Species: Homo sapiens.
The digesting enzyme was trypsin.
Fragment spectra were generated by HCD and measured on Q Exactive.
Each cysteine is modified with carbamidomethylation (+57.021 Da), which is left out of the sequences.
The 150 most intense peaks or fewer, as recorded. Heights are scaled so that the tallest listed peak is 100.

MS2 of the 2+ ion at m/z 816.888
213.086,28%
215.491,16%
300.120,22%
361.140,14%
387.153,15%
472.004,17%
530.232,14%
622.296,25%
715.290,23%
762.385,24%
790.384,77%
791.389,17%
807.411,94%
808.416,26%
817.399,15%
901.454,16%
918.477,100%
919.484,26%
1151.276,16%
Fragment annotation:
m/z 213.09: PD internal
m/z 300.12: PDS internal
m/z 387.15: PDSS internal
m/z 622.30: b5
m/z 715.29: y6
m/z 762.39: a7
m/z 790.38: b7
m/z 791.39: b7 isotope
m/z 901.45: b8-NH3
m/z 918.48: b8
m/z 919.48: b8 isotope
Best hit: RYQSSPAKPDSSFY
Conf.: 0.60
Alternative assignments: none of these 0.40
Neutral mass: 1631.761 Da